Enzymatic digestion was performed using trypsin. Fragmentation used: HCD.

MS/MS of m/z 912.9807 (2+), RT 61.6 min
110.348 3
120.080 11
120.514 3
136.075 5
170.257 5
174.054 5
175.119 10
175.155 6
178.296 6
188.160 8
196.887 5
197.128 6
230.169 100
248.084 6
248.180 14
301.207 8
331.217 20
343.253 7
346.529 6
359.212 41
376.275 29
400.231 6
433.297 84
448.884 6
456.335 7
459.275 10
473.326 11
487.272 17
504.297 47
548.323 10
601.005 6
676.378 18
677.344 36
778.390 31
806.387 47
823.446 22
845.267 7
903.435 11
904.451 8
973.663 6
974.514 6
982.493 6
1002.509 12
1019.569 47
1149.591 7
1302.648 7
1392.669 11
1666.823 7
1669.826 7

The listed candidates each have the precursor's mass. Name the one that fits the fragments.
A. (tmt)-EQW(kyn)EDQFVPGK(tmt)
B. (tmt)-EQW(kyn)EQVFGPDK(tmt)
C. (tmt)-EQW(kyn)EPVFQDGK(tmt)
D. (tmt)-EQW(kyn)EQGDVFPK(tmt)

Pick C, (tmt)-EQW(kyn)EPVFQDGK(tmt).

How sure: fairly confident, 90%
Matched peaks:
120.080: imm. F
197.128: int PV
230.169: tag ion
331.217: a1
359.212: b1
376.275: y1
433.297: y2
459.275: a2
487.272: b2
548.323: y3
676.378: y4
677.344: b3
778.390: a4
806.387: b4
823.446: y5
903.435: b5
974.514: a6
1002.509: b6
1019.569: y7
1392.669: b9